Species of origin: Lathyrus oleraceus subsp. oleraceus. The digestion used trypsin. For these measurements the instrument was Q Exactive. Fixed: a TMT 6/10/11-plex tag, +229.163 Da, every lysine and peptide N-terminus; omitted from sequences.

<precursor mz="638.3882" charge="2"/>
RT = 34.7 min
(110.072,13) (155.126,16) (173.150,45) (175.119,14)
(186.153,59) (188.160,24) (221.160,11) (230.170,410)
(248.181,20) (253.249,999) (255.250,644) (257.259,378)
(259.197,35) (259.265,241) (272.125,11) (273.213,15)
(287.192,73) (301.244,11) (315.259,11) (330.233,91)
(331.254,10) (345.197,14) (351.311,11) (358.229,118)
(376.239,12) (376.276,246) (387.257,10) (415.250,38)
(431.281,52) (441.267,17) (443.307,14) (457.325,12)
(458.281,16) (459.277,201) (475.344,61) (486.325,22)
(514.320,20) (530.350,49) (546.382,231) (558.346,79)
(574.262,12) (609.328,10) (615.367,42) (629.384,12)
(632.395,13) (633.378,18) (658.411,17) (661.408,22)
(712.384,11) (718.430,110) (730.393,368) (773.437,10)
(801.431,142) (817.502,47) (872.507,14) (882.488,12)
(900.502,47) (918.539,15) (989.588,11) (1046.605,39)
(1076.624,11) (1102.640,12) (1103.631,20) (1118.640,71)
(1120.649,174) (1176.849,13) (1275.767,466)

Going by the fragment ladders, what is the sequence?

Precursor m/z 638.3882 at 2+ works out to 1274.762 Da neutral mass.

The y-ion series, read from the C-terminus, with a start of 19.018 (water plus a proton):
y1 376.276: +357.258 = K(+229.16)
y2 475.344: +99.068 = V
y3 546.382: +71.038 = A
y4 661.408: +115.026 = D
y5 718.430: +57.022 = G
y6 817.502: +99.072 = V
y7 918.539: +101.037 = T
y8 989.588: +71.049 = A
Difference between MH+ and the last y ion: 286.18 = G with the terminal +229.16

We read the b series from the N-terminus, starting from a proton (1.007):
b1 287.192: +286.185 = G with the terminal +229.16
b2 358.229: +71.037 = A
b3 459.277: +101.048 = T
b4 558.346: +99.069 = V
b5 615.367: +57.021 = G
b6 730.393: +115.026 = D
b7 801.431: +71.038 = A
b8 900.502: +99.071 = V
Interval from the last b ion to the full peptide (MH+ less H2O): 357.26 = K(+229.16)

The assignment is GATVGDAVK, and calculation gives its mass as 1274.760 Da.

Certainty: 99%
Ions assigned: 376.276 (y1); 475.344 (y2); 546.382 (y3); 661.408 (y4); 718.430 (y5); 817.502 (y6); 918.539 (y7); 989.588 (y8); 287.192 (b1); 358.229 (b2); 459.277 (b3); 558.346 (b4); 615.367 (b5); 730.393 (b6); 801.431 (b7); 900.502 (b8); 441.267 (b3-H2O); 712.384 (b6-H2O); 882.488 (b8-H2O); 259.197 (a1); 330.233 (a2); 431.281 (a3); 530.350 (a4); 773.437 (a7); 872.507 (a8); 629.384 (prec-H2O++); 1275.767 (prec); 272.125 (int(VGD)); 230.170 (tag ion)